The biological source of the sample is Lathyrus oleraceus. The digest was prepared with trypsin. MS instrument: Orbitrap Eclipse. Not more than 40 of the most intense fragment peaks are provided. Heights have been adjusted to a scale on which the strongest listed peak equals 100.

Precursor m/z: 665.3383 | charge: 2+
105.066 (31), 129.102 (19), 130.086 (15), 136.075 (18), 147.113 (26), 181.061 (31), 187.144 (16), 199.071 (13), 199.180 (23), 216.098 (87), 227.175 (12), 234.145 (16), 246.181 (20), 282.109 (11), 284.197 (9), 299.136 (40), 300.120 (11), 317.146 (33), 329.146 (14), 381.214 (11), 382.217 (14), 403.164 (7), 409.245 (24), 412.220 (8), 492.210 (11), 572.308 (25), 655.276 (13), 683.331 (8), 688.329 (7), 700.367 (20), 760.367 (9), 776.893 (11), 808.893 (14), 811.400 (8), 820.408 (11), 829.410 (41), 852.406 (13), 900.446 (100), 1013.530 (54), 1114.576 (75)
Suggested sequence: SQTLAEQYYVK
Assignment confidence: 99%
Next best: none
Mods: none
Monoisotopic mass: 1328.6612 Da
Precursor error: +0.6 ppm
Explained intensity: 71%
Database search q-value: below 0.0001
Protein match: Cytochrome c oxidase subunit 6b-1 (KIW84_022221, A0A9D4YBY6)
Location: 8-18
Organism: Pisum sativum
Precursor neutral mass: 1328.662 Da
Order not shown by the fragments: S1-Q2
Peak annotations: 129.102 -> y1-H2O, 130.086 -> y1-NH3, 136.075 -> imm. Y, 147.113 -> y1, 199.071 -> b2-NH3, 216.098 -> b2, 246.181 -> y2, 299.136 -> b3-H2O, 300.120 -> b3-NH3, 317.146 -> b3, 329.146 -> int. AEQ, 409.245 -> y3, 412.220 -> b4-H2O, 492.210 -> int. AEQY, 572.308 -> y4, 700.367 -> y5, 811.400 -> y6-H2O, 829.410 -> y6, 900.446 -> y7, 1013.530 -> y8, 1114.576 -> y9